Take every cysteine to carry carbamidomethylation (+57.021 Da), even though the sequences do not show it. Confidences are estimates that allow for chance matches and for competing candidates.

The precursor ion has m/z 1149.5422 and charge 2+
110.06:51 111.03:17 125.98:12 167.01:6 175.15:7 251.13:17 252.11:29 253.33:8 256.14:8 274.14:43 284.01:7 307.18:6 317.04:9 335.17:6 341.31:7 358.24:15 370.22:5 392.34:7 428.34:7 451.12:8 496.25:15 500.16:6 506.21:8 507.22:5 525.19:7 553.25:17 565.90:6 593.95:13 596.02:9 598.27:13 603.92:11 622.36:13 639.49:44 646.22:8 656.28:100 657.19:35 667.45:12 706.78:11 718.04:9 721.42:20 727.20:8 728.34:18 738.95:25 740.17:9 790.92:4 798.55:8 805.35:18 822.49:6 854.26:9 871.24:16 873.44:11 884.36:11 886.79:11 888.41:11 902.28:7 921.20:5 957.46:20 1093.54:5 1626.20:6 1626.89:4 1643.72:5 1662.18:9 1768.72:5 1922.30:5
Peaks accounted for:
175.15  y1
656.28  y6
727.20  y7
798.55  y8
1093.54  y11
888.41  y17²⁺
274.14  b3
902.28  b8
358.24  y3-NH3
596.02  y12-H2O²⁺
646.22  y13-H2O²⁺
1643.72  y16-NH3
256.14  b3-H2O
506.21  b5-H2O
721.42  b7-H2O
884.36  b8-H2O
496.25  a5
110.06  immonium H
657.19  y6 M+1
Proposed sequence: ADSIHNTYSTDHASAAPPSVTR (confidence 90%)
Error: +1.1 ppm
Share of listed intensity explained: 43%
Bond coverage: 8 of 21
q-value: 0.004
Stretches of unproven order: A1-S3, I4-H5, N6-Y8, S9-D11, H12-S14, P17-T21

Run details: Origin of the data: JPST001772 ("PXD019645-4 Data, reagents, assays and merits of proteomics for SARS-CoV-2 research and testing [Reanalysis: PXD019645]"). Proteolysis was carried out with trypsin. Run on Orbitrap Fusion Lumos. The fragment scans are low resolution (about ±0.5 m/z).